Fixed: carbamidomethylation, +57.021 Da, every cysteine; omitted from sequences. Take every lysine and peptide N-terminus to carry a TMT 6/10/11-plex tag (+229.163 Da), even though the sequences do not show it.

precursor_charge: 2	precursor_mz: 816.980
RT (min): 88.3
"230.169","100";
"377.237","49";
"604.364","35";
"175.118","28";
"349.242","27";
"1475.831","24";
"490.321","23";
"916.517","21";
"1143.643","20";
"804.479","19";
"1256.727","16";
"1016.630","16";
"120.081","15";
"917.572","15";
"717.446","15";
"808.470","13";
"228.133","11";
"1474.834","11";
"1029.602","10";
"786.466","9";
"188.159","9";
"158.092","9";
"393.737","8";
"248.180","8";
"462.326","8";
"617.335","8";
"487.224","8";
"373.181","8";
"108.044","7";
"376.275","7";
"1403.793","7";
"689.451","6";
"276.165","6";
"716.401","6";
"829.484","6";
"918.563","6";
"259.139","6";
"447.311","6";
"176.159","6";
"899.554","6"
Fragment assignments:
mz,ion
175.118,y_1
276.165,y_2
617.335,y_5
716.401,y_6
829.484,y_7
916.517,y_8
1029.602,y_9
1143.643,y_10
1256.727,y_11
377.237,b_1
490.321,b_2
604.364,b_3
717.446,b_4
804.479,b_5
1016.630,b_7
158.092,y_1-NH3
259.139,y_2-NH3
373.181,y_3-NH3
487.224,y_4-NH3
786.466,b_5-H2O
899.554,b_6-H2O
349.242,a_1
462.326,a_2
689.451,a_4
808.470,prec-NH3++
228.133,internal LN
120.081,immonium F
230.169,intact tag
ID: FLNISLVLNNTR - high
PTMs: only the fixed ones
Elemental formula: C71[13C]4H126N19[15N]O20
Calculated mass: 1631.9562 Da
Intensity explained: 82%
Backbone bonds with an ion: 9 of 11
Observed mass: 1631.945 Da

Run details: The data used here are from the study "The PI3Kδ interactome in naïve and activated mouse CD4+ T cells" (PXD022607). The sample originates from Mus musculus. The sample: material: CD4+ T cell blasts; extract: streptavidin affinity purification; mixed: p110δ-AviTag vs control pull-down, unstimulated vs TCR-stimulated. The protease used was trypsin. Fragmentation by HCD; spectra measured on Q Exactive Plus.